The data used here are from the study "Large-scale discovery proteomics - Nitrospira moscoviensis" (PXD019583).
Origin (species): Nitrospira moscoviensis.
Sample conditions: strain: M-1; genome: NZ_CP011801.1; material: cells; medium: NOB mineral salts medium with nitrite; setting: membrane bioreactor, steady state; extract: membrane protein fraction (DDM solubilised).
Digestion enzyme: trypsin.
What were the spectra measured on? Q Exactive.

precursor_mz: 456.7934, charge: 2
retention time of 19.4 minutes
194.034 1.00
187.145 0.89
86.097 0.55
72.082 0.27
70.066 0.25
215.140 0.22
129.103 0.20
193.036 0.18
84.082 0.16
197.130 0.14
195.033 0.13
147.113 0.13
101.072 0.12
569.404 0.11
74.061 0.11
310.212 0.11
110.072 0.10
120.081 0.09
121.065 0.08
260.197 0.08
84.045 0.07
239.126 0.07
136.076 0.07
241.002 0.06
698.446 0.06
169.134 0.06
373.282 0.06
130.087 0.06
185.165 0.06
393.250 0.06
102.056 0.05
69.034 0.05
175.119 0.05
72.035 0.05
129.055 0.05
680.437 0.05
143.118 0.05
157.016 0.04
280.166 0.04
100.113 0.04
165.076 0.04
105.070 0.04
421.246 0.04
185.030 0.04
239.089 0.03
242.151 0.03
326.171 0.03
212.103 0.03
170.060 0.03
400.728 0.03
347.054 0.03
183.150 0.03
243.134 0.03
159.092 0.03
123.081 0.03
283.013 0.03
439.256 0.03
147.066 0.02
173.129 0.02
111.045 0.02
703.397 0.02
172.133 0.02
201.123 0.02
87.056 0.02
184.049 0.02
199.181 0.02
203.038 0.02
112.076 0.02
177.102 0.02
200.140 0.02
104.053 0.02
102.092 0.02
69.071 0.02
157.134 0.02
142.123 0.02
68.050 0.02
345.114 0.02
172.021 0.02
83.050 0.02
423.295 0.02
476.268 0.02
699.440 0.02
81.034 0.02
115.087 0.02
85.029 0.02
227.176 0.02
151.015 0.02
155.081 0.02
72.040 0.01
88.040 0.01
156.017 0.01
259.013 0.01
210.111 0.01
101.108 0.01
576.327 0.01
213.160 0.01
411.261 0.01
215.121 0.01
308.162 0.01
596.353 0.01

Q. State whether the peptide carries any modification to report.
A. No, there is none to report.

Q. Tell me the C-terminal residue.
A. Lysine, K.

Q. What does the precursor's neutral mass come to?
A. The calculation (m/z − 1.00728) × 2 returns 911.572 Da.

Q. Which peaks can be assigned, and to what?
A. y1 +K at 147.113 | y2 +L at 260.197 | y3 +I at 373.282 | y5 +PV at 569.404 | y6 +E at 698.446 | b2 +TL at 215.140 | y1-H2O at 129.103 | y1-NH3 at 130.087 | y6-H2O at 680.437 | b2-H2O at 197.130 | b3-H2O at 326.171 | a1 at 74.061 | a2 at 187.145 | internal-VI-CO at 185.165 | internal-IL-CO at 199.181 | internal-VI at 213.160 | internal-IL at 227.176 | internal-LE at 243.134 | internal-PVI at 310.212 | internal-PVIL at 423.295 | internal-LEPV at 439.256 | imm P at 70.066 | imm V at 72.082 | imm E-H2O at 84.045 | imm K-NH3 at 84.082 | imm L/I at 86.097 | imm K at 101.108 | imm E at 102.056

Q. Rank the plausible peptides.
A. {"TLEPVILK": "98%"}

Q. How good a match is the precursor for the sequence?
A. The deviation from the calculated m/z of 456.7919 is +3.4 ppm.

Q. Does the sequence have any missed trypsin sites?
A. No missed cleavages.

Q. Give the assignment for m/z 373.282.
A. m/z 373.282 represents y3, namely the last 3 residues (ILK), charge 1+.